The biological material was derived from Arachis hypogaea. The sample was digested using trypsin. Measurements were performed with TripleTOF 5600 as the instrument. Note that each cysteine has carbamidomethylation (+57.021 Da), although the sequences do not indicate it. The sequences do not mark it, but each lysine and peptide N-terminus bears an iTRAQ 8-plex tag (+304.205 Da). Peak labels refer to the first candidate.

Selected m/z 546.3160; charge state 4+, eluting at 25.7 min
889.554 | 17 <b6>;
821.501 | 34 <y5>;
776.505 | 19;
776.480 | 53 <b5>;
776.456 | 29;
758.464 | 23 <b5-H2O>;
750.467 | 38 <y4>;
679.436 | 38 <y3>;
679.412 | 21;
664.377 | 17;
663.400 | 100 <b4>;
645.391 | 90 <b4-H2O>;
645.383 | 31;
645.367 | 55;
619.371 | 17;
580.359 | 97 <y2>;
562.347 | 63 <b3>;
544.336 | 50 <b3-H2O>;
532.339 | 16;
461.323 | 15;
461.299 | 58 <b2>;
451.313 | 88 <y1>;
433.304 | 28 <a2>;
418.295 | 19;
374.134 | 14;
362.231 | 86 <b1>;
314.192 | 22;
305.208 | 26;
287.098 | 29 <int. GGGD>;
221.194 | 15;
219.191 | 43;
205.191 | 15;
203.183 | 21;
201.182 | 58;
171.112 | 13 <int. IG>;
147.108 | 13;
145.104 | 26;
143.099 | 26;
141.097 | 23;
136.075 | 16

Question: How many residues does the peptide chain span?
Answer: It has 17 residues.

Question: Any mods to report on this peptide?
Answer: No, there is none to report.

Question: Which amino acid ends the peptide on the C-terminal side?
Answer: Lysine (K)

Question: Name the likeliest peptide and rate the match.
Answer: GVTTIIGGGDSVAAVEK (prob. 0.99)

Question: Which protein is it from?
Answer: Phosphoglycerate kinase (Ahy_B08g090730, A0A444Y0K3), residues 432 to 448; the same sequence is also encoded elsewhere (other genes: 3).

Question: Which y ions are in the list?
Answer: y1, y2, y3, y4 and y5.